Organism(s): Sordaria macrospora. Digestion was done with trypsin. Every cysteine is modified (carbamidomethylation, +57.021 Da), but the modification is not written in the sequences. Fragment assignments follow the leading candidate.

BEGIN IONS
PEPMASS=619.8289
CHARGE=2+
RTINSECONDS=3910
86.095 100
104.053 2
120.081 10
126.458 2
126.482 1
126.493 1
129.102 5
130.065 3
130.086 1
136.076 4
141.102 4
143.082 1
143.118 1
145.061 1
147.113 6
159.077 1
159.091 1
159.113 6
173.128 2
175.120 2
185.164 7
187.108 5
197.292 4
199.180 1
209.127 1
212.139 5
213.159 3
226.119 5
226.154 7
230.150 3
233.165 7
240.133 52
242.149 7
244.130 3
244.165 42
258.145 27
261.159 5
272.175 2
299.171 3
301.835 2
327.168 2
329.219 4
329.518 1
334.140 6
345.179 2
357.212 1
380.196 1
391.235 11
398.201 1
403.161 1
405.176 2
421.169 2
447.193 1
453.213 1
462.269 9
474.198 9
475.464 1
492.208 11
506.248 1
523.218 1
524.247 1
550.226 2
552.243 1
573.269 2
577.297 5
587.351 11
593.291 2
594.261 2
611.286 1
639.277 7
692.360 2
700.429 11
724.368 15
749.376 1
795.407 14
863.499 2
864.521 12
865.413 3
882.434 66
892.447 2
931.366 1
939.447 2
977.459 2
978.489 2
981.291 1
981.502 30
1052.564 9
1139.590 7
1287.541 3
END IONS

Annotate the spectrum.
147.113 y1 +K; 244.165 y2 +P; 391.235 y3 +F; 462.269 y4 +A; 577.297 y5 +D; 724.368 y6 +F; 795.407 y7 +A; 398.201 y7^2+; 882.434 y8 +S; 981.502 y9 +V; 145.061 b2 +GS; 258.145 b3 +I; 357.212 b4 +V; 129.102 y1-18; 130.086 y1-17; 226.154 y2-18; 865.413 y8-17; 240.133 b3-18; 230.150 a3; 329.219 a4; 159.077 int SA; 159.113 int VS-28; 185.164 int IV-28; 187.108 int VS; 213.159 int IV; 334.140 int AFD; 405.176 int AFDA; 421.169 int SAFD; 86.095 Imm-L/I; 120.081 Imm-F

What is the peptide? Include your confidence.
1. GSIVSAFDAFPK (confidence 90%)

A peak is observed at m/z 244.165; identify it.
The ion observed at m/z 244.165 is y2. It represents the last 2 residues (PK), charge 1+.

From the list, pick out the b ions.
b2, b3 and b4.